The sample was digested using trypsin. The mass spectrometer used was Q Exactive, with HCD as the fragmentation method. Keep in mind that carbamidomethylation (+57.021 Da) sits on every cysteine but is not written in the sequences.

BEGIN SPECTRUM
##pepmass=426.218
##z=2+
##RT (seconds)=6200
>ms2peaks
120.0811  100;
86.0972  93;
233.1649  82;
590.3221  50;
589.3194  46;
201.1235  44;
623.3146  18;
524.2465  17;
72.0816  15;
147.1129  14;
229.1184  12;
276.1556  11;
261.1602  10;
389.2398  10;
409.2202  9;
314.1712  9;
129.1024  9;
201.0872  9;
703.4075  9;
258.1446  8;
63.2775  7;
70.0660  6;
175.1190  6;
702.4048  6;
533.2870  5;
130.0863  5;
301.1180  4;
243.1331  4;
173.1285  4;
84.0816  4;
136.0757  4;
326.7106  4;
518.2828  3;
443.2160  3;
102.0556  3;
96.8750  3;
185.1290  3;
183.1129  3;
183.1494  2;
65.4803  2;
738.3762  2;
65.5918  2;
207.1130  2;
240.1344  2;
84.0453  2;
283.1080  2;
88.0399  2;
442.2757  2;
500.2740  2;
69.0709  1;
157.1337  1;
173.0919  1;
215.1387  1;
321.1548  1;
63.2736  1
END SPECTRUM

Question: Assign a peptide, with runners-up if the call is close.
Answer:
- DLVDAYR (confidence 95%)

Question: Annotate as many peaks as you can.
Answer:
  175.12 y1
  409.22 y3
  524.25 y4
  623.31 y5
  229.12 b2
  443.22 b4
  321.15 y2-NH3
  88.04 a1
  201.12 a2
  72.08 immonium V
  86.10 immonium L/I
  136.08 immonium Y
Likely also present: FIAELEK (2+, m/z 425.24): y1 147.11, b2 261.16, y2 276.16, y3 389.24, y4 518.28, y5 589.32, y6 702.40